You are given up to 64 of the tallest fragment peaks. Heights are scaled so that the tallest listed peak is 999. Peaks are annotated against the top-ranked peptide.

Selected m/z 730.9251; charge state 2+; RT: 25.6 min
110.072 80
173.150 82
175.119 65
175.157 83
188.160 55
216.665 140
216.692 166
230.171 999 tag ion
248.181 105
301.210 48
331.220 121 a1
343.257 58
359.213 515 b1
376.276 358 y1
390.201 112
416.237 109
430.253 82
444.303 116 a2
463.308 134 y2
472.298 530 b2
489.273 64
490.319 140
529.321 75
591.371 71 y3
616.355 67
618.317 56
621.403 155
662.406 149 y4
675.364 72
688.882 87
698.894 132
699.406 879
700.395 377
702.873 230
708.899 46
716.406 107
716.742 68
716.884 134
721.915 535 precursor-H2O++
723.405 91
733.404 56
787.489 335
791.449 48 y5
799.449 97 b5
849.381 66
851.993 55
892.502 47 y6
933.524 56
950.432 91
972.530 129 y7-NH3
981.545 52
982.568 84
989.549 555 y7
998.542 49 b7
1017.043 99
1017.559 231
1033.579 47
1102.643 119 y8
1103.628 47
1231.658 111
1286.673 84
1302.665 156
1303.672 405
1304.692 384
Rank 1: [TMT6plex]-ELPTEAQSK[TMT6plex]
Reliability: 99%
Modified residues: a TMT 6/10/11-plex tag on the N-terminus and a TMT 6/10/11-plex tag on K9; Molecular formula: C58[13C]8H111N13[15N]2O21; Theoretical neutral mass: 1459.8288 Da; Precursor mass error: +4.7 ppm; Cleavages seen: 8 of 8; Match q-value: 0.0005; Source protein: Pyruvate dehydrogenase E1 component subunit beta, mitochondrial (Pdhb, P49432); Location: 211-219; Measured neutral mass: 1459.836 Da; Residues the ladder does not order: none

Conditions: Biological source: Rattus norvegicus. Sample conditions: material: adenohypophysis; multiplexed conditions: negative control and GnRH (gonadorelin) treated. The digestion used trypsin. The peptide ions were fragmented by HCD; the mass spectrometer was Q Exactive HF.